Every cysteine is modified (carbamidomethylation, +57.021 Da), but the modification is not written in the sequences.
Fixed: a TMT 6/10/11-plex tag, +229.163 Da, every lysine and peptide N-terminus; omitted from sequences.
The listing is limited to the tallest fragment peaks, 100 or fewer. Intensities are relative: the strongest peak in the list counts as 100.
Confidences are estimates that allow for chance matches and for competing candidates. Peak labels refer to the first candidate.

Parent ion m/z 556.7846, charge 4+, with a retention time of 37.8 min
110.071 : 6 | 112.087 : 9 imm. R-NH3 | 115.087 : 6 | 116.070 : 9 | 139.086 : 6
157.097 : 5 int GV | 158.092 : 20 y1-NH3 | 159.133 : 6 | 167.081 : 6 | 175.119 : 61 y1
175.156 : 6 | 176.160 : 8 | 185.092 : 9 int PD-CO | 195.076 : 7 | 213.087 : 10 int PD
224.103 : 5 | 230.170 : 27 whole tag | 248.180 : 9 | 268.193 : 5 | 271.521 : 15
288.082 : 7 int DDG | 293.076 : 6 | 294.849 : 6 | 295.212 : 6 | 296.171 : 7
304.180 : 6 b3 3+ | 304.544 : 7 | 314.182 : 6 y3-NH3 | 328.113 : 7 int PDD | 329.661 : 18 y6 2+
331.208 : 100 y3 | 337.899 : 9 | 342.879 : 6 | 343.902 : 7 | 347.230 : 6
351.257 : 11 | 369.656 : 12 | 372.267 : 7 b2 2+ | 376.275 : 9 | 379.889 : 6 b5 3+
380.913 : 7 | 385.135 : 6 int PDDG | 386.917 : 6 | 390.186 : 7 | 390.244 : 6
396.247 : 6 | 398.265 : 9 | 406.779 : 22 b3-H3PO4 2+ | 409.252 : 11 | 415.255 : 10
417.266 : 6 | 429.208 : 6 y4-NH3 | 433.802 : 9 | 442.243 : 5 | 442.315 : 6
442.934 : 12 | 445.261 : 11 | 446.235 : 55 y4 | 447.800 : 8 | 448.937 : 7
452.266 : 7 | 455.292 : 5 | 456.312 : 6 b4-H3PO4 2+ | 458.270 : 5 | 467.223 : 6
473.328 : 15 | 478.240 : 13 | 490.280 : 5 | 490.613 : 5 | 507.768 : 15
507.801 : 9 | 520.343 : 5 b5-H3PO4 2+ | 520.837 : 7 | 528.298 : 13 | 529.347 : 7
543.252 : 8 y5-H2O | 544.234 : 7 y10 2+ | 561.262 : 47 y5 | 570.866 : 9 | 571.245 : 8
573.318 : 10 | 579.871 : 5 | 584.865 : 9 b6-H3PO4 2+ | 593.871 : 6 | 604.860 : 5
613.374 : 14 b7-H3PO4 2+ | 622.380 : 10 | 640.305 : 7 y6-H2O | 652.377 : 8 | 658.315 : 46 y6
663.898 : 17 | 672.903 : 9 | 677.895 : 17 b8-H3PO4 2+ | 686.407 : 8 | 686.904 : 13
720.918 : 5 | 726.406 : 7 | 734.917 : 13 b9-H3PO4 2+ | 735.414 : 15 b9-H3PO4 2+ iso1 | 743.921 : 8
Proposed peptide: KRS(ph)VQEGENPDDGVR
Reliability: firm, 99%
Molecular formula: C83[13C]8H153N26[15N]2O34P
Theoretical neutral mass: 2223.1051 Da
Explained intensity: 51%
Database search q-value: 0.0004
Taxon: Homo sapiens
Order not shown by the fragments: K1-R2, V4-Q5, E6-N9, G13-V14

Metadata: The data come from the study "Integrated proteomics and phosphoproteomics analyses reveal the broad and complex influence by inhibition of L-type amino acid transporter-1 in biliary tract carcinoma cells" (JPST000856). organism=Homo sapiens. Sample conditions: strain: KKU-213; material: biliary tract cancer cells; extract: IMAC phosphopeptide enrichment. Enzyme used for proteolysis: trypsin. Acquired on Q Exactive.